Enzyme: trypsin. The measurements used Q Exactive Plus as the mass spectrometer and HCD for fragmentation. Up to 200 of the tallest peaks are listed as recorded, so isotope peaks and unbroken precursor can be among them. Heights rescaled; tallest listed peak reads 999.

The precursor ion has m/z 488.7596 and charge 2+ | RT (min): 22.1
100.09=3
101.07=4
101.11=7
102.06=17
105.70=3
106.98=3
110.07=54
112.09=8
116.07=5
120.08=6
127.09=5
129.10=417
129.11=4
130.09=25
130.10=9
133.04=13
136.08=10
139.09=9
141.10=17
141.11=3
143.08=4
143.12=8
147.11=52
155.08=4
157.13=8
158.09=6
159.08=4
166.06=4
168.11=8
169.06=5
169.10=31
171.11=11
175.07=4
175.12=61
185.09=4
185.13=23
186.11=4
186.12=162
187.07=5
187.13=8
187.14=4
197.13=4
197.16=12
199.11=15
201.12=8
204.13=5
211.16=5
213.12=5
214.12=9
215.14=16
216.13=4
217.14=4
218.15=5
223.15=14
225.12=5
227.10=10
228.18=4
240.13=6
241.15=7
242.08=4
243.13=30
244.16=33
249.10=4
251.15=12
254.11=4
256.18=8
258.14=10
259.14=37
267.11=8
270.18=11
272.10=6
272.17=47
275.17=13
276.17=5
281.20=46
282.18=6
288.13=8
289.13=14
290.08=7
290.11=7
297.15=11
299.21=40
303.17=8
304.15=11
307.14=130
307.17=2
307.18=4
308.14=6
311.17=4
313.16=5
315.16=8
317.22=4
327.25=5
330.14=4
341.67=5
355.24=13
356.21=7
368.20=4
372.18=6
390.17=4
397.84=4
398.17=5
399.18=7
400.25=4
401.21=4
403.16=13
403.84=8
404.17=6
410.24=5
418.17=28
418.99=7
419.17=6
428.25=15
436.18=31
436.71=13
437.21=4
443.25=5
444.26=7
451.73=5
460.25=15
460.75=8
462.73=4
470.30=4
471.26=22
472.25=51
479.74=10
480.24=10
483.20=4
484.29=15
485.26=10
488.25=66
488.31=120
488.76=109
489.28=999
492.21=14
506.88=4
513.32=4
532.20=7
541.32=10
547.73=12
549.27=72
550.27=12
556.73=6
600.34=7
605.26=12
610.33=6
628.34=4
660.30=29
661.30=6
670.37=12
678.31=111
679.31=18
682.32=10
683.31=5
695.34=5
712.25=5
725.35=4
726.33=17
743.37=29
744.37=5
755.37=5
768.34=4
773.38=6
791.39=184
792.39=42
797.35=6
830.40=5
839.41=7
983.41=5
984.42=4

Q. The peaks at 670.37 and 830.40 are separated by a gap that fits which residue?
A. Peak-to-peak difference 160.03; matches cysteine (C) with carbamidomethylation, residue mass 160.03.

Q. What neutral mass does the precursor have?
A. The m/z less the proton mass (1.00728), all multiplied by 2, is 975.505 Da.

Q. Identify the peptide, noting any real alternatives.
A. GKLELEC(cam)K (prob. 99%)

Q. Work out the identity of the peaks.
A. 147.11 [y1], 307.14 [y2], 436.18 [y3], 549.27 [y4], 678.31 [y5], 791.39 [y6], 460.25 [y7++], 186.12 [b2], 299.21 [b3], 428.25 [b4], 670.37 [b6], 830.40 [b7], 129.10 [y1-H2O], 130.09 [y1-NH3], 289.13 [y2-H2O], 290.11 [y2-NH3], 418.17 [y3-H2O], 660.30 [y5-H2O], 773.38 [y6-H2O], 451.73 [y7-NH3++], 168.11 [b2-H2O], 169.10 [b2-NH3], 281.20 [b3-H2O], 282.18 [b3-NH3], 410.24 [b4-H2O], 480.24 [p-NH3++], 488.76 [p++], 215.14 [int LE-CO], 225.12 [int LE-H2O], 243.13 [int LE], 290.08 [int EC(cam)], 356.21 [int LEL], 372.18 [int ELE], 403.16 [int LEC(cam)], 485.26 [int LELE], 532.20 [int ELEC(cam)], 101.11 [K immonium], 102.06 [E immonium], 133.04 [C(cam) immonium], 130.10 [y1-H2O iso1], 187.13 [b2 iso1], 460.75 [y7++ iso1], 550.27 [y4 iso1], 661.30 [y5-H2O iso1], 679.31 [y5 iso1], 792.39 [y6 iso1]